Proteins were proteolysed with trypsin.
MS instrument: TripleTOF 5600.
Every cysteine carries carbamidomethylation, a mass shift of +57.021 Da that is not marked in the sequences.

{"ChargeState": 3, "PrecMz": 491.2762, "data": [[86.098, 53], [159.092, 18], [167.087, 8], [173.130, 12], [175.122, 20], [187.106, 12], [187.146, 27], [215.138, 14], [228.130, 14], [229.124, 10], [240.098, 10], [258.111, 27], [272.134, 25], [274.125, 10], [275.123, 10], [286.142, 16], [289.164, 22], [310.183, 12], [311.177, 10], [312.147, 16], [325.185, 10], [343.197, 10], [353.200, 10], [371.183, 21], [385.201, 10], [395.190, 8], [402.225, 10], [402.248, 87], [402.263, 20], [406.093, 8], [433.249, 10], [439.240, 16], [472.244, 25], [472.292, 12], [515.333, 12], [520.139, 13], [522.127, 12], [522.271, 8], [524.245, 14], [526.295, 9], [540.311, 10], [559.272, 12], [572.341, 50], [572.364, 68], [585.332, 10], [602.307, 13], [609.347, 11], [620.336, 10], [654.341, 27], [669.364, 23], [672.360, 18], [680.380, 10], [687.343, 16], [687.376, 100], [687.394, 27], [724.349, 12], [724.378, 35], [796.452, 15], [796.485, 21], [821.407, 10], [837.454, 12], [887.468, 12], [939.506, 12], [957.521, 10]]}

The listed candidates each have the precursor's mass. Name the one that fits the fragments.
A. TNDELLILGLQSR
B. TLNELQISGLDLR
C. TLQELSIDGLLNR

Candidate C.

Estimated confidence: confident
Labelled peaks: immonium L/I 86.10, y1 175.12, a2 187.15, b2 215.14, internal QE-H2O 240.10, internal QE 258.11, y2-NH3 272.13, internal IDG 286.14, y2 289.16, b3-H2O 325.19, b3 343.20, y3 402.25, b4 472.24, y4 515.33, y5 572.34, b5 585.33, y11-H2O^2+ 620.34, b6-H2O 654.34, y6-H2O 669.36, b6 672.36, y6 687.38